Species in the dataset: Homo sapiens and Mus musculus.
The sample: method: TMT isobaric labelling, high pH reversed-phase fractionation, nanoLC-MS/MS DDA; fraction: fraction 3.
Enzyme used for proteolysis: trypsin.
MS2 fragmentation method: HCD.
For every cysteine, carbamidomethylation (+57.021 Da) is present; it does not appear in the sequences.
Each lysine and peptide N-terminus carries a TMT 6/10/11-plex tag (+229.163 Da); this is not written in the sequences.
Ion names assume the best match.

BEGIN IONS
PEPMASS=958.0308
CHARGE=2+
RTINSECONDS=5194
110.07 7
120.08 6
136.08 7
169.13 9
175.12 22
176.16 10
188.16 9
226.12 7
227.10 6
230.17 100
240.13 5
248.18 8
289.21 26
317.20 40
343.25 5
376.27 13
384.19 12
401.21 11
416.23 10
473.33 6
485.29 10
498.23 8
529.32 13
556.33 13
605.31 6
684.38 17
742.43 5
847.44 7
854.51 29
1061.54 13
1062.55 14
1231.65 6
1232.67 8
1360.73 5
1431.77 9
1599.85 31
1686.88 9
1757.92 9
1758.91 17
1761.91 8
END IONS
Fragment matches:
- immonium Y, 136.08
- y1, 175.12
- cleaved tag, 230.17
- internal PAA, 240.13
- a1, 289.21
- b1, 317.20
- y3-NH3, 384.19
- y3, 401.21
- b3, 485.29
- y4-NH3, 498.23
- b4, 556.33
- b5, 684.38
- b6, 847.44
- y7, 854.51
- b8, 1061.54
- b8+i, 1062.55
- y10, 1231.65
Top hit: SPAAQYVDLLLNPER
Confidence: confident, 99%
Modifications: only the fixed ones
Chemical formula: C83[13C]4H140N21[15N]O26
Calculated monoisotopic mass: 1914.0414 Da
Precursor mass error: +3.0 ppm
Matched intensity: 61%
Backbone bonds with an ion: 8 of 14